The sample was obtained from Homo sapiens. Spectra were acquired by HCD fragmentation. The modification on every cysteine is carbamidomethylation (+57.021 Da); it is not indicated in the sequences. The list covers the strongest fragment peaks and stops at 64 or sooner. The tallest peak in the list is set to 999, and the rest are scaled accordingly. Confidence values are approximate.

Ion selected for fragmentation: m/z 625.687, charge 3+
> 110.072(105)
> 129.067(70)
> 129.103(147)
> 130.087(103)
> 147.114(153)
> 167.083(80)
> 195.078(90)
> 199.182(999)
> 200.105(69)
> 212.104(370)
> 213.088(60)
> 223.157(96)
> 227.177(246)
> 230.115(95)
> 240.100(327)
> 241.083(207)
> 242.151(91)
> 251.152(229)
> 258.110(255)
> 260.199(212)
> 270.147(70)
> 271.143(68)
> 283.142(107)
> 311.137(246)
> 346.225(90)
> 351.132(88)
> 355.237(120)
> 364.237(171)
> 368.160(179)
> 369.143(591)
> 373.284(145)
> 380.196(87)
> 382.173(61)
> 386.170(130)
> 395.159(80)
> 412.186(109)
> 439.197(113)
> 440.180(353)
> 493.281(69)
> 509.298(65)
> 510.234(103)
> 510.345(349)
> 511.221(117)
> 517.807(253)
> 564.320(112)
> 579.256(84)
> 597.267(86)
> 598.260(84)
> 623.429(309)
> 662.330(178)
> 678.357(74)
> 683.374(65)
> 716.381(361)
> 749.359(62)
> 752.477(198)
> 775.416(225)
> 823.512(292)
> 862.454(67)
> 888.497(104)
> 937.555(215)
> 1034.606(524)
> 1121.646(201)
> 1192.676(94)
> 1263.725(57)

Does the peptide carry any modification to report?
No, none to report.

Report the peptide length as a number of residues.
It has 17 residues.

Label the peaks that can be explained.
199.18: a2, 1034.61: y9, 212.10: PN internal, 510.35: y4, 240.10: QE-H2O internal, 623.43: y5, 823.51: y7, 258.11: QE internal, 517.81: y9^2+, 227.18: b2, 251.15: IH internal, 937.56: y8, 260.20: y2, 1121.65: y10, 752.48: y6, 368.16: QEQ-H2O internal, 662.33: PNAEIH internal, 364.24: IHI internal, 147.11: y1, 129.10: y1-H2O, 373.28: y3, 386.17: QEQ internal, 355.24: b3, 412.19: PNAE internal, 283.14: PNA internal, 110.07: immonium H, 130.09: y1-NH3, 223.16: IH-CO internal, 230.12: AAS internal, 1192.68: y11, 242.15: IQ internal, 380.20: EIH internal, 493.28: EIHI internal, 200.11: QA internal, 271.14: QAA internal, 509.30: y9-NH3^2+, 683.37: b6, 1263.73: y12

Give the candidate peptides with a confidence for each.
  LIQEQAASPNAEIHILK (very high, 99%)

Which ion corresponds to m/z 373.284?
m/z 373.284 = y3; the last 3 residues (ILK), charge 1+.

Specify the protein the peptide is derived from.
Kinesin-like protein KIF22 (KIF22, Q14807), residues 536 to 552.

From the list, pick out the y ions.
y1, y2, y3, y4, y5, y6, y7, y8, y9, y10, y11 and y12.